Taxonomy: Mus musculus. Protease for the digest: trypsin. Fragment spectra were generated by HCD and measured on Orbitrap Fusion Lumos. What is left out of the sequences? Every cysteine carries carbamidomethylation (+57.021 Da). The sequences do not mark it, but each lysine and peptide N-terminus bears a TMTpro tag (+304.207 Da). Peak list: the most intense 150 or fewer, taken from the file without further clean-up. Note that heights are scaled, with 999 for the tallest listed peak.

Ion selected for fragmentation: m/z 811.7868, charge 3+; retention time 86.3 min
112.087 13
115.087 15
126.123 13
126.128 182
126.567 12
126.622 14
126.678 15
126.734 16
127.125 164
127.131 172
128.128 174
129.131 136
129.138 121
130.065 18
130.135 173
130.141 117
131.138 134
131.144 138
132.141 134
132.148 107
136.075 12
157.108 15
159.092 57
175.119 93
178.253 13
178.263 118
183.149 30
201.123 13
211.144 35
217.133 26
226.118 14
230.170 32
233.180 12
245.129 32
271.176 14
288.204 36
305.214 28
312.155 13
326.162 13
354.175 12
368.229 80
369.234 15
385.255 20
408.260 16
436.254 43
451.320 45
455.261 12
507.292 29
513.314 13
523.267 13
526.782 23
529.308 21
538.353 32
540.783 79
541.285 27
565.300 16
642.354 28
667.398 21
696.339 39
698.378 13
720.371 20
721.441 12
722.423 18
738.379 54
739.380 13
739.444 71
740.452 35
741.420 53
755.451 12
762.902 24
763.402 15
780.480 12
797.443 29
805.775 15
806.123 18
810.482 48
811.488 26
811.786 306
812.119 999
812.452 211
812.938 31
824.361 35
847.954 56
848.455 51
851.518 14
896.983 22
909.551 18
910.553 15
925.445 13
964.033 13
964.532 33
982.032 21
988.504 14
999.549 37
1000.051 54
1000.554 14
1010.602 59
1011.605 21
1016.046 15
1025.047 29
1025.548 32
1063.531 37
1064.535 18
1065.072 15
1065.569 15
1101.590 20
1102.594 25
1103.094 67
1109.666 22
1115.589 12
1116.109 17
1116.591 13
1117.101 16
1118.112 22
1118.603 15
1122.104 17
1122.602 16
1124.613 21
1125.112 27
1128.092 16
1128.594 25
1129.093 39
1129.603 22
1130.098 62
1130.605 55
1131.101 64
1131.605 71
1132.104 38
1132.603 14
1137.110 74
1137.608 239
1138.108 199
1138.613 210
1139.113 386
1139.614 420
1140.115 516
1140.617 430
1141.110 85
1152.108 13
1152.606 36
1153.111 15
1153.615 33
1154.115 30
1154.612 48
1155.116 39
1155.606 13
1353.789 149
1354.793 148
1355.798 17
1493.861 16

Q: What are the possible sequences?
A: MASGSWRPFVTVAPLGSPLR
Match confidence: 0.99
Also possible: -

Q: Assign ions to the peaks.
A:
- 811.79: precursor^3
- 126.13: tag reporter
- 128.13: tag reporter
- 130.14: tag reporter
- 127.13: tag reporter
- 127.13: tag reporter
- 1353.79: y13
- 1354.79: y13 13C
- 131.14: tag reporter
- 129.13: tag reporter
- 132.14: tag reporter
- 131.14: tag reporter
- 129.14: tag reporter
- 130.14: tag reporter
- 132.15: tag reporter
- 175.12: y1
- 368.23: y3-NH3
- 540.78: b7^2
- 739.44: y7
- 1010.60: y10
- 159.09: immonium W
- 847.95: b13^2
- 1000.05: y19^2 13C
- 738.38: b5
- 848.46: b13^2 13C
- 436.25: b1
- 999.55: y19^2
- 1063.53: b7-NH3
- 288.20: y2
- 740.45: y7 13C
- 1025.55: b17^2 13C
- 507.29: b2
- 1025.05: b17^2
- 305.21: tag ion
- 541.29: b7^2 13C
- 762.90: b11^2
- 1109.67: y11
- 1011.61: y10 13C
- 529.31: y5
- 720.37: b5-H2O
- 385.26: y3
- 909.55: y9
- 722.42: y7-NH3
- 1064.54: b7-NH3 13C
- 1355.80: y13 13C2
- 408.26: a1
- 910.55: y9 13C
- 763.40: b11^2 13C
- 805.78: precursor-H2O^3
- 157.11: y1-H2O
- 1065.07: b18-NH3^2
- 369.23: y3-NH3 13C
- 1065.57: b18-NH3^2 13C
- 1016.05: b17-H2O^2
- 271.18: y2-NH3
- 1000.55: y19^2 13C2
- 112.09: immonium R-NH3
- 739.38: b5 13C
- 126.12: tag reporter
- 964.03: y18^2
- 721.44: y7-H2O
- 455.26: y4-NH3
- 755.45: y14^2

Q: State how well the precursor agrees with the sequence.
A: Theoretical m/z 811.7847; mass error +2.6 ppm.

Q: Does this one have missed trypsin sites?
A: Missed cleavages: none.

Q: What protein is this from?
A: von Willebrand factor A domain-containing protein 8 (Vwa8, Q8CC88), residues 1159 to 1178.